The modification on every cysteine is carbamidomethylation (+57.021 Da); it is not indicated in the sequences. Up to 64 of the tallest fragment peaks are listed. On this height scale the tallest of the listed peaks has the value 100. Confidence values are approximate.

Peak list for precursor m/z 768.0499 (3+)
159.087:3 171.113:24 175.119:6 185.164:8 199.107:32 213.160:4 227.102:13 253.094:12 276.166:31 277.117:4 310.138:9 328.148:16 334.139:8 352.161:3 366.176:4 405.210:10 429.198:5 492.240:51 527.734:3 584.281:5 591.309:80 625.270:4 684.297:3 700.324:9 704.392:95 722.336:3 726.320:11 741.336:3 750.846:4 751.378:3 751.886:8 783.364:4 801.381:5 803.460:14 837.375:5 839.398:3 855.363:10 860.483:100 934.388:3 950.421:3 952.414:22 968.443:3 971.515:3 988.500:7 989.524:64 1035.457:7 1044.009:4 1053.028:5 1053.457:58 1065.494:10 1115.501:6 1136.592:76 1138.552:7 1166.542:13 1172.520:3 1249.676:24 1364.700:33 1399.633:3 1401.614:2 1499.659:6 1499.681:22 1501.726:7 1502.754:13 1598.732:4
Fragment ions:
a2: 171.11
y1: 175.12
internal VL-CO: 185.16
b2: 199.11
internal VL: 213.16
internal PE: 227.10
internal HD: 253.09
y2: 276.17
internal FE: 277.12
b3-H2O: 310.14
b3: 328.15
internal FEG: 334.14
internal VHD: 352.16
internal HDI: 366.18
y3: 405.21
b4: 429.20
y4: 492.24
y5: 591.31
b6-H2O: 684.30
internal PETSWV: 700.32
y6: 704.39
b13-H2O^2: 741.34
y13^2: 751.38
b7-H2O: 783.36
b7: 801.38
y7: 803.46
y8: 860.48
y9-H2O: 971.52
y9: 989.52
b9-H2O: 1035.46
y18-NH3^2: 1044.01
b9: 1053.46
y10: 1136.59
a10: 1138.55
b10: 1166.54
y11: 1249.68
y12: 1364.70
b13: 1499.68
b14: 1598.73
Rank 1: TPETSWVHDIFEGVLVSETR (confidence 0.99)
Precursor error: +0.1 ppm
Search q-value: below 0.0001
Protein: ubiquitinyl hydrolase 1 (SMACR_04644, A0A8S8ZGX6)
Taxon: Sordaria macrospora
Order not shown by the fragments: T1-P2, S5-V7

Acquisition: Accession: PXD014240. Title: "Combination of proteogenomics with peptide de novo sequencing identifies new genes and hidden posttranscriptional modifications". Taxon: Sordaria macrospora. Recorded for this sample: strain: R19027 (wild type); genotype: wild type; genome: PRJNA391581; material: mycelium; time: 7 days; medium: BMM liquid medium; method: trypsin digestion, pH 8. Proteolytic enzyme: trypsin.